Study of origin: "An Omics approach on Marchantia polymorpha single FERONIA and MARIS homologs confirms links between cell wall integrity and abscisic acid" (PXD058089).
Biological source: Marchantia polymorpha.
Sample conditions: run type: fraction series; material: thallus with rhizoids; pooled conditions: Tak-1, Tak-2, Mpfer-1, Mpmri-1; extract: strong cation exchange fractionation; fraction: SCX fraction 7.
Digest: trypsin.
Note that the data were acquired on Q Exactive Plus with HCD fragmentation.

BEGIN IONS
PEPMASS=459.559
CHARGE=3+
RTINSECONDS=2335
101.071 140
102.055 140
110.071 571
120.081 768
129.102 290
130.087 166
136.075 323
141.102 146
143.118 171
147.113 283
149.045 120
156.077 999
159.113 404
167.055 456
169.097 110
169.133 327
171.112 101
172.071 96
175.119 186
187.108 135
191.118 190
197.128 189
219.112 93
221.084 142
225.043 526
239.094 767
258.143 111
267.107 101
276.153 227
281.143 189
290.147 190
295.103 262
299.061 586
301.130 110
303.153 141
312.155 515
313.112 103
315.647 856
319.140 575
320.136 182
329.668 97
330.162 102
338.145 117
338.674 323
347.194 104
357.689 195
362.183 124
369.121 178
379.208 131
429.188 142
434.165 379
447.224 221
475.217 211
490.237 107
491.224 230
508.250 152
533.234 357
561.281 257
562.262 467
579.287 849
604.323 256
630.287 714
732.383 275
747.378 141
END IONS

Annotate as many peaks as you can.
* 156.077 = y(1)
* 319.140 = y(2)
* 434.165 = y(3)
* 533.234 = y(4)
* 630.287 = y(5)
* 315.647 = y(5) 2+
* 379.208 = b(3)
* 508.250 = b(4)
* 579.287 = b(5)
* 290.147 = b(5) 2+
* 338.674 = b(6) 2+
* 747.378 = b(7)
* 301.130 = y(2)-H2O
* 362.183 = b(3)-NH3
* 490.237 = b(4)-H2O
* 491.224 = b(4)-NH3
* 561.281 = b(5)-H2O
* 562.262 = b(5)-NH3
* 281.143 = b(5)-H2O 2+
* 329.668 = b(6)-H2O 2+
* 330.162 = b(6)-NH3 2+
* 101.071 = a(1)
* 141.102 = int(AP-CO)
* 169.097 = int(AP)
* 169.133 = int(PV-CO)
* 197.128 = int(PV)
* 267.107 = int(HE)
* 312.155 = int(PVD)
* 320.136 = int(HEA-H2O)
* 338.145 = int(HEA)
* 475.217 = int(PVDY)
* 102.055 = E immonium
* 110.071 = H immonium
* 136.075 = Y immonium

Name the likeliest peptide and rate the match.
QLHEAPAPVDYH (99%)